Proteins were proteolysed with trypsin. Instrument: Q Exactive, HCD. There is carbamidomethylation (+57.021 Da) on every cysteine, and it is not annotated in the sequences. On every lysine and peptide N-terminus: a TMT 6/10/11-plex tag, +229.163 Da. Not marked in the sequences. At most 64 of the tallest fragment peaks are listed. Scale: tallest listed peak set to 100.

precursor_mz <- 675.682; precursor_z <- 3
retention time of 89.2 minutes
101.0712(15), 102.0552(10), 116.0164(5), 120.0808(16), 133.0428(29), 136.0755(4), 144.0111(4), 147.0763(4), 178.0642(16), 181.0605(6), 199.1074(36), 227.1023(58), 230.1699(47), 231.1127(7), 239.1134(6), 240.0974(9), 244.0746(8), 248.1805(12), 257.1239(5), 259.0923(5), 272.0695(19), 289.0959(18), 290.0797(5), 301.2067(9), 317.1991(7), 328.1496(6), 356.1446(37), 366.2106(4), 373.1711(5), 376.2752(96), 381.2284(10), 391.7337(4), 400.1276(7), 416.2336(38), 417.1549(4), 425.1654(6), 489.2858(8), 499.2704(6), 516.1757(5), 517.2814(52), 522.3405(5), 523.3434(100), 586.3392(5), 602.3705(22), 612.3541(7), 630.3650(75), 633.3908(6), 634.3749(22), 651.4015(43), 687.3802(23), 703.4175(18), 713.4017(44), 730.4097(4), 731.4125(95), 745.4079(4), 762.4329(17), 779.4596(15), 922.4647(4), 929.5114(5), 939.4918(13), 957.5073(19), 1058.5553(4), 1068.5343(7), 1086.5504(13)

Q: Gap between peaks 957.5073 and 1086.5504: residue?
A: Difference 129.0431, in line with glutamate (E) (residue mass 129.0426).

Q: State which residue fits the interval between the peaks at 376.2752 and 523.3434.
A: Delta = 147.0682; match: phenylalanine (F) (residue mass 147.0684).

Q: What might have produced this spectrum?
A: ADTLTPEECQQFK, 0.99

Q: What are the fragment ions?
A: 376.2752 y1 +K; 523.3434 y2 +F; 651.4015 y3 +Q; 779.4596 y4 +Q; 939.4918 y5 +C; 1068.5343 y6 +E; 301.2067 b1 +A; 416.2336 b2 +D; 517.2814 b3 +T; 630.3650 b4 +L; 731.4125 b5 +T; 957.5073 b7 +PE; 1086.5504 b8 +E; 633.3908 y3-H2O; 634.3749 y3-NH3; 762.4329 y4-NH3; 922.4647 y5-NH3; 499.2704 b3-H2O; 612.3541 b4-H2O; 713.4017 b5-H2O; 489.2858 a3; 602.3705 a4; 703.4175 a5; 929.5114 a7; 1058.5553 a8; 199.1074 internal TP; 227.1023 internal PE; 257.1239 internal QQ; 259.0923 internal EE; 272.0695 internal EC-H2O; 289.0959 internal CQ; 290.0797 internal EC; 328.1496 internal TPE; 356.1446 internal PEE; 417.1549 internal CQQ; 516.1757 internal PEEC; 101.0712 immonium Q; 102.0552 immonium E; 120.0808 immonium F; 133.0428 immonium C(cam); 230.1699 cleaved tag

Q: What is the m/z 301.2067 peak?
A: m/z: 301.2067 | Ion: b1 | Description: the first residue (A), charge 1+